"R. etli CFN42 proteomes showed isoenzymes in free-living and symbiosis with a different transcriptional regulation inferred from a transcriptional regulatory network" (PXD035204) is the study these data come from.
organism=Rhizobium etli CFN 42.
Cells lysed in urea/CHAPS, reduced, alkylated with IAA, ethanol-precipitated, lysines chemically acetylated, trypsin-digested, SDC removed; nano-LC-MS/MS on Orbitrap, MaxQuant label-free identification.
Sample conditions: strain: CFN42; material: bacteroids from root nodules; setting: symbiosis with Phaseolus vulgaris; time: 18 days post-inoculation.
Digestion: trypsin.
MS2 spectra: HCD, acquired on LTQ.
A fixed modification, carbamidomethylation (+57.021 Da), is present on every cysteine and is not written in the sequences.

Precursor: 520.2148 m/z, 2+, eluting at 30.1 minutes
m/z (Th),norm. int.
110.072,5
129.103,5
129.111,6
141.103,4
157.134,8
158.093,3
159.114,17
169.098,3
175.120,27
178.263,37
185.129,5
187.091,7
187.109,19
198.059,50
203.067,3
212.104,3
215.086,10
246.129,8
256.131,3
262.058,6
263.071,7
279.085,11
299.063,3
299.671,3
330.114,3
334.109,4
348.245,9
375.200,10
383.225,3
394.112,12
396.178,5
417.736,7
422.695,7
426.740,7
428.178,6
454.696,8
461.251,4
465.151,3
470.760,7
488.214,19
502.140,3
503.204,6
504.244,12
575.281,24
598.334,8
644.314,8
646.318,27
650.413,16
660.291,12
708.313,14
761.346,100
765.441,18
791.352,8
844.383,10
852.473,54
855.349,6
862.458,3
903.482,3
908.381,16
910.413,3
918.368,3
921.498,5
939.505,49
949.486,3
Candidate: MM(+15.99)DAAEAER, 0.99
Elemental formula: C39H66N12O17S2 | Calculated monoisotopic mass: 1038.4110 Da | Matched intensity: 39% | Bonds covered: 7 of 8 | Measured neutral mass: 1038.415 Da | Residues the ladder does not order: A7-E8
Fragment matches: y1-NH3 158.093; y1 175.120; b2-CH4SO 215.086; b2 279.085; b3-CH4SO 330.114; internal M(+15.99)DA 334.109; y3 375.200; b3 394.112; y8-CH4SO²⁺ 422.695; y8²⁺ 454.696; b4 465.151; prec-CH4SO²⁺ 488.214; y4 504.244; y5 575.281; y6 646.318; y7 761.346; y8-CH4SO 844.383; y8 908.381